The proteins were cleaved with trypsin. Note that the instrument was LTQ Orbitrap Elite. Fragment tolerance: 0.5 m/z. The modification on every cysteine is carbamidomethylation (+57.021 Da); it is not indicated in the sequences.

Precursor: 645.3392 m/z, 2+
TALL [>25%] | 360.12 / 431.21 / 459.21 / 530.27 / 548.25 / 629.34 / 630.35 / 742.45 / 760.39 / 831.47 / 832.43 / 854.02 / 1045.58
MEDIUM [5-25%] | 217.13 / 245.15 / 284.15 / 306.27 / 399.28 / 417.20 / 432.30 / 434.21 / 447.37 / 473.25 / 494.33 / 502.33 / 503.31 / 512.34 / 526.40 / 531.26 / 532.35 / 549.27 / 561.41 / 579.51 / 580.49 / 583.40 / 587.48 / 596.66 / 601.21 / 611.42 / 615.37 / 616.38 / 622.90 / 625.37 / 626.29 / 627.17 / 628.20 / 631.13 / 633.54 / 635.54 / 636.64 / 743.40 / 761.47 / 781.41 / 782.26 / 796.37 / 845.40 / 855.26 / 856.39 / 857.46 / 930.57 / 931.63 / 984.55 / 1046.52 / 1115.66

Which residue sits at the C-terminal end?
Arginine, i.e. R.

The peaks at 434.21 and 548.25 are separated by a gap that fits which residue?
Measured gap 114.04 versus residue mass 114.04: a match to asparagine (N).

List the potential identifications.
LMDVALVNQMR
Certainty: 0.99

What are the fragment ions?
mz,ion
217.13,a2
245.15,b2
306.27,y2
360.12,b3
417.20,y3-17
431.21,a4
434.21,y3
459.21,b4
512.34,b5-18
530.27,b5
548.25,y4
549.27,y4 M+1
615.37,a6
625.37,b6-18
742.45,b7
760.39,y6
761.47,y6 M+1
831.47,y7
832.43,y7 M+1
930.57,y8
931.63,y8 M+1
984.55,b9
1045.58,y9
1046.52,y9 M+1
1115.66,b10

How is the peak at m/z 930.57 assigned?
That's y8 at m/z 930.57, in other words the last 8 residues (VALVNQMR), charge 1+.

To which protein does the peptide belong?
Complex 1 LYR protein domain-containing protein (Tb10.61.1790, Q388C0), residues 640 to 650.